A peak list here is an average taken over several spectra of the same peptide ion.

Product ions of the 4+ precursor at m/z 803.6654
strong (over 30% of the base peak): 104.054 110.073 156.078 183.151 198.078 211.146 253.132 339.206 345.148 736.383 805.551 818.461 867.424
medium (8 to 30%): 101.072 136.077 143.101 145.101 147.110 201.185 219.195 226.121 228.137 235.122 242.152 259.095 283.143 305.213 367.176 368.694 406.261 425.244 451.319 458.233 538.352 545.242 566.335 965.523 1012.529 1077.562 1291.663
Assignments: 156.078 is y1 +H | 253.132 is y2 +P | 367.176 is y3 +N | 818.461 is y7 | 965.523 is y8 +F | 406.261 is b1 +[iTRAQ8plex]-T | 736.383 is b4 +TND | 867.424 is b5 +M | 1077.562 is b7 +PI | 1291.663 is b9 +VD | 235.122 is y2-H2O | 183.151 is internal PI-CO | 211.146 is internal PI | 226.121 is internal PQ | 228.137 is internal LN | 242.152 is internal LQ | 283.143 is internal PQG | 339.206 is internal PLQ | 425.244 is internal PIVD | 545.242 is internal PQGFD | 566.335 is internal PLQIN | 101.072 is Imm-Q | 104.054 is Imm-M | 110.073 is Imm-H | 305.213 is intact tag
First choice: [iTRAQ8plex]-TTNDMPIVDPQGFDALNLFPLQINPH
Assignment confidence: strong, 90%
Mods: an iTRAQ 8-plex tag on the N-terminus
Elemental formula: C138[13C]7H223N36[15N]O43S
Calculated mass: 3210.6326 Da
Matched intensity: 68%
Backbone bonds with an ion: 10 of 25
From protein: Peptidase E (pepE, P0A7C6)
Location: 132-157

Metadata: The analysed material came from Escherichia coli. Fragmentation method: HCD.